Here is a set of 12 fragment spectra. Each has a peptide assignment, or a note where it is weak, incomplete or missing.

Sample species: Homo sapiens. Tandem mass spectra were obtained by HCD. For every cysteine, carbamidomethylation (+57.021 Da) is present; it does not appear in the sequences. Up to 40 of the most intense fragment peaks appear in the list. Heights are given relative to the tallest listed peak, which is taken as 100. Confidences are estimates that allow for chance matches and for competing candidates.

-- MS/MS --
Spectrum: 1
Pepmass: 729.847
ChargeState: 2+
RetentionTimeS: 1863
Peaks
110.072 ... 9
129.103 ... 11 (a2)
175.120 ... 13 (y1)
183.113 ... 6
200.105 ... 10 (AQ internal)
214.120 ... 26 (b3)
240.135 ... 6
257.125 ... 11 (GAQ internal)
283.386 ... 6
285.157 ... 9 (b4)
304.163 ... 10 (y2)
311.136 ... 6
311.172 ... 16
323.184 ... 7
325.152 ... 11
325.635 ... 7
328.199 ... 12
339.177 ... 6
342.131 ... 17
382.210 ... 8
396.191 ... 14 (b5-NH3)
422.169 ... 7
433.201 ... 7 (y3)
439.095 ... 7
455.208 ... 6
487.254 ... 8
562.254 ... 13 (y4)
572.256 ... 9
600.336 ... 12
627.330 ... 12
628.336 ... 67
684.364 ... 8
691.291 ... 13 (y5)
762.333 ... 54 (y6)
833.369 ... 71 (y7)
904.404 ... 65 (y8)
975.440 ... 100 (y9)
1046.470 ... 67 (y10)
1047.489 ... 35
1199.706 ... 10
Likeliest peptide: GVGAQAAAAAEEEER (very strong, 99%)
PTMs: none

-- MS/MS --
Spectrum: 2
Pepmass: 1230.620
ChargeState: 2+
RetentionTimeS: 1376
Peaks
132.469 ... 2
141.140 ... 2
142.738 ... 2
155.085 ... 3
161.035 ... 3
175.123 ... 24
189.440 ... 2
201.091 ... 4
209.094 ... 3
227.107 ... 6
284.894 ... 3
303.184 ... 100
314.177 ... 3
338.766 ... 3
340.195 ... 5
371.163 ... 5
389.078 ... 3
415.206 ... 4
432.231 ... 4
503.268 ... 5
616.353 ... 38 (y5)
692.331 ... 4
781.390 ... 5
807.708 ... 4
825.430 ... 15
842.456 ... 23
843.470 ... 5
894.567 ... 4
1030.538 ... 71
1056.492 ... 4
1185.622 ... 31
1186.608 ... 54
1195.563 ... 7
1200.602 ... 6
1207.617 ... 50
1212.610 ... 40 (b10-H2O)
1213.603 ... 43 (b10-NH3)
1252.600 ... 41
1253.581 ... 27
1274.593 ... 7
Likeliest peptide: [Carbamyl]-WSHVLSYVSKAESTPEIAEQR (weak, 60%) / another sequence or form (weak, 40%)

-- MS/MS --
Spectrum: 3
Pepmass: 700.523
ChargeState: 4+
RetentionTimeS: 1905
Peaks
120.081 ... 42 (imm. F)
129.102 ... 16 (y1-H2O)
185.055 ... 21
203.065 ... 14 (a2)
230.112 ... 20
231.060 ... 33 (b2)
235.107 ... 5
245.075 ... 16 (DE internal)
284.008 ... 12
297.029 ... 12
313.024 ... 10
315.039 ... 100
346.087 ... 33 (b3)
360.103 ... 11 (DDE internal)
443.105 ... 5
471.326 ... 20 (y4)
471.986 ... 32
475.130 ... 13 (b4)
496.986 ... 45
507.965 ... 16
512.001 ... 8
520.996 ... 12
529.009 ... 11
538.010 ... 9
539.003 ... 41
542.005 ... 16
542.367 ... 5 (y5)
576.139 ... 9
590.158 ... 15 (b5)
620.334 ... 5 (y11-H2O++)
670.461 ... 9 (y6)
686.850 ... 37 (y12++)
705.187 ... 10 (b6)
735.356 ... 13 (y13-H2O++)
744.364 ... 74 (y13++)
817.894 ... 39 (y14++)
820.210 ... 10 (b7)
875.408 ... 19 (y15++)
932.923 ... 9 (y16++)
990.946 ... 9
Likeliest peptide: DDDEDDDDDDFDDEEAEEKAPVKK (very strong, 99%)
PTMs: none

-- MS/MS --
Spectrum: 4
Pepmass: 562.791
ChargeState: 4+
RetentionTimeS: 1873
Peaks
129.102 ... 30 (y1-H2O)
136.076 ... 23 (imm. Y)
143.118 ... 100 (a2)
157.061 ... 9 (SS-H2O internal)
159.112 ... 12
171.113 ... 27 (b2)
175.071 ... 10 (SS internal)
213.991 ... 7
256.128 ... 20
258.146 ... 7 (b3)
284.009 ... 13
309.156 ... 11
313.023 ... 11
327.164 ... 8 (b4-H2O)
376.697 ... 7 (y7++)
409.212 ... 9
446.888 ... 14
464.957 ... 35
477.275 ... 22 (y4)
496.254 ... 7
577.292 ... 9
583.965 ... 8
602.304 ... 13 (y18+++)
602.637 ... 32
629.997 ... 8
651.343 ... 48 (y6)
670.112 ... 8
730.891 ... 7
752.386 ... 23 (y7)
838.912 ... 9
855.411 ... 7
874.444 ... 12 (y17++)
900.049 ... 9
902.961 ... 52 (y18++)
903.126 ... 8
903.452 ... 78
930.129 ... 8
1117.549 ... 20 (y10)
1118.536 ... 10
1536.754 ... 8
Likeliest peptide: GLSSVGGGSSTIKYTTTSSSSRK (strong, 90%)
PTMs: none

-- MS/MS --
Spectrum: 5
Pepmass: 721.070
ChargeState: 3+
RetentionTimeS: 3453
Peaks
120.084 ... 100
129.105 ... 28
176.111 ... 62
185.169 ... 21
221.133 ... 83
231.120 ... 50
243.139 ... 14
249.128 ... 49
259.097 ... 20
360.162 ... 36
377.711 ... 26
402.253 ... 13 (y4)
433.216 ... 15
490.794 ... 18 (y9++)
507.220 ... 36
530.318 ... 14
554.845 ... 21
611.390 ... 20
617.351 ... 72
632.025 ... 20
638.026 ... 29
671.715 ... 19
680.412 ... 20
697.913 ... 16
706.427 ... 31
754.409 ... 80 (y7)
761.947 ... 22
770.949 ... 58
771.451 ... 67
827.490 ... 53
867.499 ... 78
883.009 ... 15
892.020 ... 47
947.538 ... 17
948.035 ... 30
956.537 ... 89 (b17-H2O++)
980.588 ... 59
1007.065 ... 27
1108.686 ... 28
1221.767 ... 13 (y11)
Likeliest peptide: WAELTPELLKILHSQVAGR (weak, 60%) / another sequence or form (weak, 40%)

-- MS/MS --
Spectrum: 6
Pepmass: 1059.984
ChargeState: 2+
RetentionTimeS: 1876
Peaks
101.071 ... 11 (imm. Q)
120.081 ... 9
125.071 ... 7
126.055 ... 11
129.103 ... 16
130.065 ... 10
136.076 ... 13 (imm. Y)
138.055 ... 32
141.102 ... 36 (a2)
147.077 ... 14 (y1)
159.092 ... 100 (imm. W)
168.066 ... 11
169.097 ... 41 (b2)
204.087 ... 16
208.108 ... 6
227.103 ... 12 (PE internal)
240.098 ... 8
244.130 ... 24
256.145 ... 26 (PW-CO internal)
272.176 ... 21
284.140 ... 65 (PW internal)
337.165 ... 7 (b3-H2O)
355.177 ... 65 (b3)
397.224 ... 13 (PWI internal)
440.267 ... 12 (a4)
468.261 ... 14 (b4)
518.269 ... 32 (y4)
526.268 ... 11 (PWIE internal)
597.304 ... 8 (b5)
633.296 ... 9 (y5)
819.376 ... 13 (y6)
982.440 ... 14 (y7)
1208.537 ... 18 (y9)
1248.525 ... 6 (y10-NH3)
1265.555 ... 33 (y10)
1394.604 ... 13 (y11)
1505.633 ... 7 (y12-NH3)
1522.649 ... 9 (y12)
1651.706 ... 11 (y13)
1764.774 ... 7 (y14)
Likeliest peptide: APWIEQEGPEYWDRNTQ (very strong, 99%)
PTMs: none

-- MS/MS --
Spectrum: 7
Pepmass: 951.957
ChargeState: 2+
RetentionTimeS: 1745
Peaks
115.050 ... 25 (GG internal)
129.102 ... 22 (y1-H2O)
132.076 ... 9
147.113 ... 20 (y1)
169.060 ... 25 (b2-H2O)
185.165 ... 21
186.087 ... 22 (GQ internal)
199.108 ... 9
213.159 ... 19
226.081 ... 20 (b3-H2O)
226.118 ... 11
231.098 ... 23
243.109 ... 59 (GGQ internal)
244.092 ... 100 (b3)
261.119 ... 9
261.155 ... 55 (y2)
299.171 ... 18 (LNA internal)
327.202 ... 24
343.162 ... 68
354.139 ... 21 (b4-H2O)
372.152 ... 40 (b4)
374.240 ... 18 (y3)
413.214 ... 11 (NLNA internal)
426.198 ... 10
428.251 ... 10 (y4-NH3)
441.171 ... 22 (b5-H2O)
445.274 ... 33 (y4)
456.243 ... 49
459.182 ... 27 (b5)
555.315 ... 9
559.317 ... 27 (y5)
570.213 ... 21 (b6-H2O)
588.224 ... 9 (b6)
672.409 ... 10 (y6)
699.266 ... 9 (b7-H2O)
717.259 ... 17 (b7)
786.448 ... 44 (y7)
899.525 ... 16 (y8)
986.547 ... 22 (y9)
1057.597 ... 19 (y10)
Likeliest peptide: [Acetyl]-SGGQSEEEASINLNAINK (very strong, 99%)
PTMs: acetylation on the N-terminus

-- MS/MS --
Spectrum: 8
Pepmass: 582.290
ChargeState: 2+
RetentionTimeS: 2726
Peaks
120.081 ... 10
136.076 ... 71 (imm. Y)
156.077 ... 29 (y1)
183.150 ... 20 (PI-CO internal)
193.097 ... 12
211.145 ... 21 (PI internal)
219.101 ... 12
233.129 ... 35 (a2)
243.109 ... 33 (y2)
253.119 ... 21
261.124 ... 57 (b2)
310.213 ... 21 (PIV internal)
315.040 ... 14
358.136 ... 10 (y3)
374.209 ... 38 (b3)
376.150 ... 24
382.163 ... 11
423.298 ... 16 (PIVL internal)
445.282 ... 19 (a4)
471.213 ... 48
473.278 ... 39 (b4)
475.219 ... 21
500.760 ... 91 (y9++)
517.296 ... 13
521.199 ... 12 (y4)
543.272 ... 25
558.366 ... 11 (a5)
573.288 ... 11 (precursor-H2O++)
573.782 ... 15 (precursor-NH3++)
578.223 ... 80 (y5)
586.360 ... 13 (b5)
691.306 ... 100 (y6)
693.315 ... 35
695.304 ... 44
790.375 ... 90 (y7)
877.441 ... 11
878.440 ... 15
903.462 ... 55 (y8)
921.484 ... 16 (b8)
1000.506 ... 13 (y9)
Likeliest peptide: YPIVLGYDSH (very strong, 99%)
PTMs: none

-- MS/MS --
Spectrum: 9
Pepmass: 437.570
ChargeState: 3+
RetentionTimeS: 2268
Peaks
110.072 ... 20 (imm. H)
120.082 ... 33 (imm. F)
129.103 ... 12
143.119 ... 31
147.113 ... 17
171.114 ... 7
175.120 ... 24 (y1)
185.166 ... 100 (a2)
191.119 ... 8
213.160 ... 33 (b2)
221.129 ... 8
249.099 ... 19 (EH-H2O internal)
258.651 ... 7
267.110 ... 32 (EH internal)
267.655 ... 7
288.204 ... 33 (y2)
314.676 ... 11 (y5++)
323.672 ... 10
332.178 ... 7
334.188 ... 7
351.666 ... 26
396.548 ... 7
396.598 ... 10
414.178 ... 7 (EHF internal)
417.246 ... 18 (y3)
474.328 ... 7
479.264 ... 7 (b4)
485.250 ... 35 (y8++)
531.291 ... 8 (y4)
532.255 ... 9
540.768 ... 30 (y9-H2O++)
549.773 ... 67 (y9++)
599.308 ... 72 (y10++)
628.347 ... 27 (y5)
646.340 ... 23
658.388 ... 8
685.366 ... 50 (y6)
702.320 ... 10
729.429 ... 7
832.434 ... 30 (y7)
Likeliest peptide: LVEHFGPNELR (very strong, 99%)
PTMs: none

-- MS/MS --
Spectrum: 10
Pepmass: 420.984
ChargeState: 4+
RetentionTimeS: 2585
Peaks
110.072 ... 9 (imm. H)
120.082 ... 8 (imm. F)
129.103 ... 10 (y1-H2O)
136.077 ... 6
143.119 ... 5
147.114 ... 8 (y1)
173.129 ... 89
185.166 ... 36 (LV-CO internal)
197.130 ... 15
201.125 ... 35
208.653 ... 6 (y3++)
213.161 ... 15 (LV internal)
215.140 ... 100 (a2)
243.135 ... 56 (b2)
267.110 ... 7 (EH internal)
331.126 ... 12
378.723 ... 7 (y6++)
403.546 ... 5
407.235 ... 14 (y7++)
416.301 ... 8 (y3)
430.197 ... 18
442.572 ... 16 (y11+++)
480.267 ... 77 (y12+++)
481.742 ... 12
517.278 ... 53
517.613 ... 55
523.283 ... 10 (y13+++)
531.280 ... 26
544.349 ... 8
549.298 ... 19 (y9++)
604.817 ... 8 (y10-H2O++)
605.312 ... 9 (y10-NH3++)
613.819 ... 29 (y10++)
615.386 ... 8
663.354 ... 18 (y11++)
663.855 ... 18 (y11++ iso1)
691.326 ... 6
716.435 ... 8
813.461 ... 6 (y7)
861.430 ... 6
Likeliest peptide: LELVEHFGPNELRK (very strong, 99%)
PTMs: none

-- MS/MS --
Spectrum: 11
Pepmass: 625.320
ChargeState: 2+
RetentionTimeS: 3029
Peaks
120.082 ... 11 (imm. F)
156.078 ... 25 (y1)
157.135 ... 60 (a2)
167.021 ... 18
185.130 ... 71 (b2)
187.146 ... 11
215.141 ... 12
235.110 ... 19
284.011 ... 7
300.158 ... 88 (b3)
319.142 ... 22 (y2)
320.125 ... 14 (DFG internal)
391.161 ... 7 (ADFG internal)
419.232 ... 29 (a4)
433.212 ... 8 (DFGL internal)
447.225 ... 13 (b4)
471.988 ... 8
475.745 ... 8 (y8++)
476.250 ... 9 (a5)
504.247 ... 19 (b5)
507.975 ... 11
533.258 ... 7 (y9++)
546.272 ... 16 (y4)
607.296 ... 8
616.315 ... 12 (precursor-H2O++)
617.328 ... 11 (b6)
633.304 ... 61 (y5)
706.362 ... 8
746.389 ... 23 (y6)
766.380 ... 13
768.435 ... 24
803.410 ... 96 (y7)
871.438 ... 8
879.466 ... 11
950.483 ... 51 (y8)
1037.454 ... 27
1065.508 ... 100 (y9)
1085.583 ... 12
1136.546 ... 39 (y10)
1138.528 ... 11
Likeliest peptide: IADFGLSNLYH (very strong, 99%)
PTMs: none

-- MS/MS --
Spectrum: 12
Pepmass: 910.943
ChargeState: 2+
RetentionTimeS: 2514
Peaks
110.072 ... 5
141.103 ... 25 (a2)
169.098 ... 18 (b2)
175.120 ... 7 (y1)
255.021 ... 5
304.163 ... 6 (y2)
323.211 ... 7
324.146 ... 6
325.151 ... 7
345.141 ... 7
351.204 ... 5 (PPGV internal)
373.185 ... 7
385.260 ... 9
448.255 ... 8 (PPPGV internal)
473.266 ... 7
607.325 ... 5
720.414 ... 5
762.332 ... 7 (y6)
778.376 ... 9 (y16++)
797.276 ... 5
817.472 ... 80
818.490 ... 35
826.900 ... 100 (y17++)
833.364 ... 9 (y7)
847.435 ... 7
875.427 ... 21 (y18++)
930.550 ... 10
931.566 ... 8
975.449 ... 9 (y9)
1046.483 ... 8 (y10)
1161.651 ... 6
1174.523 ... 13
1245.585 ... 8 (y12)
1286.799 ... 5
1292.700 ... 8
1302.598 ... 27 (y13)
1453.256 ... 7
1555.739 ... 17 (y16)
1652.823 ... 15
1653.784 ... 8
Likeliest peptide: APPPGVGAQAAAAAEEEER (very strong, 99%)
PTMs: none